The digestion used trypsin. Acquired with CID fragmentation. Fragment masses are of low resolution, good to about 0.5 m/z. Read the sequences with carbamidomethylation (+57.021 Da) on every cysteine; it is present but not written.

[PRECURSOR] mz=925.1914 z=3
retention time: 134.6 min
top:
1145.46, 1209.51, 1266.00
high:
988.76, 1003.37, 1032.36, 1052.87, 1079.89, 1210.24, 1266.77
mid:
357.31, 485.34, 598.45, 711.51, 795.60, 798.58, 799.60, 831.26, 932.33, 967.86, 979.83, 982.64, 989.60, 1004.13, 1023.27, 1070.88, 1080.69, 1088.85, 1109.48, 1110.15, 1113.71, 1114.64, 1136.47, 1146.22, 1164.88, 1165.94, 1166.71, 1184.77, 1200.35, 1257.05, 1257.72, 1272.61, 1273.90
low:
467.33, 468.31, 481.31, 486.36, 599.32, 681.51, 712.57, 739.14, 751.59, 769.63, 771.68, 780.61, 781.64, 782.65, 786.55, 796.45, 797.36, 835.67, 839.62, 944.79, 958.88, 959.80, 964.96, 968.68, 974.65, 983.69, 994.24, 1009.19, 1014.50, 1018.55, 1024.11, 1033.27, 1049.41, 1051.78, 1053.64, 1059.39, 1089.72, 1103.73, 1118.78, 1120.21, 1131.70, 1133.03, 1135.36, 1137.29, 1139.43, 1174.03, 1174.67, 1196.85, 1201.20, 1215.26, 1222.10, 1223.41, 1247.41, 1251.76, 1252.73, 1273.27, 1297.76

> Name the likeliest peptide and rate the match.
RASLPPGTQPEQVDLAMALSLLQLPK
Estimated probability: 90%

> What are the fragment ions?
{"357.31": "y3", "485.34": "y4", "486.36": "y4 M+1", "598.45": "y5", "599.32": "y5 M+1", "711.51": "y6", "712.57": "y6 M+1", "795.60": "b15²⁺", "798.58": "y7", "799.60": "y7 M+1", "831.26": "b16²⁺", "979.83": "b19-H2O²⁺", "982.64": "y9", "983.69": "y9 M+1", "988.76": "b19²⁺", "1023.27": "b20-H2O²⁺", "1032.36": "b20²⁺", "1079.89": "b21-H2O²⁺", "1088.85": "b21²⁺", "1113.71": "y10", "1114.64": "y10 M+1", "1145.46": "b22²⁺", "1164.88": "y22-H2O²⁺", "1184.77": "y11", "1200.35": "b23-H2O²⁺", "1209.51": "b23²⁺", "1266.00": "b24²⁺", "1297.76": "y12"}